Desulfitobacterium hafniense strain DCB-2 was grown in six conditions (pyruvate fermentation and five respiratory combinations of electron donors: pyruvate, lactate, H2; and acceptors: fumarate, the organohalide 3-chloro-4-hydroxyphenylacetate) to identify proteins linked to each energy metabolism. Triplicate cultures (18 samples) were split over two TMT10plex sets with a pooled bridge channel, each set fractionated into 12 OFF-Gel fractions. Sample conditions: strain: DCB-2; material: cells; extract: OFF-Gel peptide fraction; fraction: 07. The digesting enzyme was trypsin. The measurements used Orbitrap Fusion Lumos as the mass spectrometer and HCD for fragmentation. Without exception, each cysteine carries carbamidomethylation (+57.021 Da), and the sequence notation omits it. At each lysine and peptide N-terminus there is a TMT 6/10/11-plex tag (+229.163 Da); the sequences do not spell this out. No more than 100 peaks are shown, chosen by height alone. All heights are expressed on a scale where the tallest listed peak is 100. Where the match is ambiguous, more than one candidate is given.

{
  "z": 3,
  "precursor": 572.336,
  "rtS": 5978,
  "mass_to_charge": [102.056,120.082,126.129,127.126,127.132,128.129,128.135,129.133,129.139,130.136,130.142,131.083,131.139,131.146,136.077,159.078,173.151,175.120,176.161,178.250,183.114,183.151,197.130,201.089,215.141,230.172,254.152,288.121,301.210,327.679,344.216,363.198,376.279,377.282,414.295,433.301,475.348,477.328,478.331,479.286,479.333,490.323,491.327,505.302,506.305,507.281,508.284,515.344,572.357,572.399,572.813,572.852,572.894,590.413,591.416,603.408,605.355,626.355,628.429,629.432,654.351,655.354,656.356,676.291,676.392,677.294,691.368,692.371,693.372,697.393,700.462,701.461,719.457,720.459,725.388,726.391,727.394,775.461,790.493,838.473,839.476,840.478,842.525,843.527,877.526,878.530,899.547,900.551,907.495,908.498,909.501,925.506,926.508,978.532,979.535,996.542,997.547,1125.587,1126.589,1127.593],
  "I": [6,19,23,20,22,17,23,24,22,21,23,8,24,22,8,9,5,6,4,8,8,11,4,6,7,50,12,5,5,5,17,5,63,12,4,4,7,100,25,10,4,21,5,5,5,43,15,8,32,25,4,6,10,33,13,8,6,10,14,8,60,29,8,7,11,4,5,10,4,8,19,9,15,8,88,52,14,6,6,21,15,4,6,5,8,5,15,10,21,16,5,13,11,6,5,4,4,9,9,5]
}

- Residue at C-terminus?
  Lysine, written K.

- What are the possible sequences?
  1. NYFALSAEITK - 99%

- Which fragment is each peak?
  imm E 102.06
imm F 120.08
reporter 126.13
reporter 127.13
reporter 127.13
reporter 128.13
reporter 128.14
reporter 129.13
reporter 129.14
reporter 130.14
reporter 130.14
SA-CO internal 131.08
reporter 131.14
reporter 131.15
imm Y 136.08
SA internal 159.08
IT-H2O internal 197.13
AE internal 201.09
IT internal 215.14
whole tag 230.17
SAE internal 288.12
b1 344.22
y1 376.28
y1 13C 377.28
y2 477.33
y2 13C 478.33
a2 479.29
y2 13C2 479.33
b2 507.28
b2 13C 508.28
y3-H2O 572.40
y3 590.41
y3 13C 591.42
a3 626.36
b3 654.35
b3 13C 655.35
b3 13C2 656.36
a4 697.39
y4 719.46
y4 13C 720.46
b4 725.39
b4 13C 726.39
b4 13C2 727.39
y5 790.49
b5 838.47
b5 13C 839.48
b5 13C2 840.48
y6 877.53
y6 13C 878.53
b6-H2O 907.50
b6-H2O 13C 908.50
b6-H2O 13C2 909.50
b6 925.51
b6 13C 926.51
b7-H2O 978.53
b7-H2O 13C 979.54
b7 996.54
b7 13C 997.55
b8 1125.59
b8 13C 1126.59
b8 13C2 1127.59

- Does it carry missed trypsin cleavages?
  No missed sites.

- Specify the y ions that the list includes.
  y1, y2, y3, y4, y5 and y6.

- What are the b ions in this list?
  b1, b2, b3, b4, b5, b6, b7 and b8.

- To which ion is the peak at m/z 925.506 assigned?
  At m/z 925.506: b6, corresponding to the first 6 residues (NYFALS), charge 1+.